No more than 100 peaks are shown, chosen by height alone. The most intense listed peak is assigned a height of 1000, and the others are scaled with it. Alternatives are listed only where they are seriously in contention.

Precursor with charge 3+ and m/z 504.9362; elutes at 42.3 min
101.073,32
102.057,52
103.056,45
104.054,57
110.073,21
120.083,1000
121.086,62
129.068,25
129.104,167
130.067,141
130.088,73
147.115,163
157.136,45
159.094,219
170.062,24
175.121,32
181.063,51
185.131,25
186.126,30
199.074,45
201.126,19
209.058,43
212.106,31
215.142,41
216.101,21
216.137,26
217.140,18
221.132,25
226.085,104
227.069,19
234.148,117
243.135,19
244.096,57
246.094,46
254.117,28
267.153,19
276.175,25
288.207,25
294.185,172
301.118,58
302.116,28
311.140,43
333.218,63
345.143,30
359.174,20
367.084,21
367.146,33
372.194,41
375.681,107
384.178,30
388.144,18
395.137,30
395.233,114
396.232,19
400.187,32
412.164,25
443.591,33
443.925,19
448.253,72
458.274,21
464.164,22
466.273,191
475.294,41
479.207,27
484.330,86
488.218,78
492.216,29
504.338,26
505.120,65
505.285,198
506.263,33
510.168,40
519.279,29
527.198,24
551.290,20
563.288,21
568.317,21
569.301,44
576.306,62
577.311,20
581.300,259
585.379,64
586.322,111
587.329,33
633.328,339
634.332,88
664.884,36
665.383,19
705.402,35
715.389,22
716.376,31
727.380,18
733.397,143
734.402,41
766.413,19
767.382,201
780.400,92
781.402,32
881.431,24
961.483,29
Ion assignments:
y1 +K: 147.115
y2 +S: 234.148
y3 +V: 333.218
y5 +AD: 519.279
y6 +G: 576.306
y7 +G: 633.328
y8 +F: 780.400
b5: 586.322
b6 +F: 733.397
y1-H2O: 129.104
y1-NH3: 130.088
y2-H2O: 216.137
b5-H2O: 568.317
b5-NH3: 569.301
b6-H2O: 715.389
b6-NH3: 716.376
a6: 705.402
GGAD internal: 301.118
SEQ internal: 345.143
SEQF internal: 492.216
imm Q: 101.073
imm E: 102.057
imm F: 120.083
imm F iso1: 121.086
y6 iso1: 577.311
b5 iso1: 587.329
y7 iso1: 634.332
b6 iso1: 734.402
y8 iso1: 781.402
Shortlist:
1) KLSEQFFGGADVSK (99%)
Calculated monoisotopic mass: 1511.7620 Da; Precursor mass error: +16.3 ppm; Share of listed intensity explained: 45%; Neutral mass: 1511.787 Da; Order taken from the database: K1-Q5, A10-D11
Probable second peptide in the scan: ENWDATFK, 2+, precursor 505.74. Ions: b2 244.096, y2 294.185, y3 395.233, y4 466.273, y5 581.300, y6 767.382, y7 881.431

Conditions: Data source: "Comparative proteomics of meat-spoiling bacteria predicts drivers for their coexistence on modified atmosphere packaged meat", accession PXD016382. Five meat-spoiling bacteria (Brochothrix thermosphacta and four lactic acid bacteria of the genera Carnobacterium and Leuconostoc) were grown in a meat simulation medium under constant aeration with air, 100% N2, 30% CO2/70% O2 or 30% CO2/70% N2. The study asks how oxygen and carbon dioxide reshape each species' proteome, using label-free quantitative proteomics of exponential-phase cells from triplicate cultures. The sample: material: bacterial cells; medium: meat simulation medium; time: exponential growth phase. Digest: trypsin. Instrument used: Q Exactive HF-X. Fragmentation used: HCD.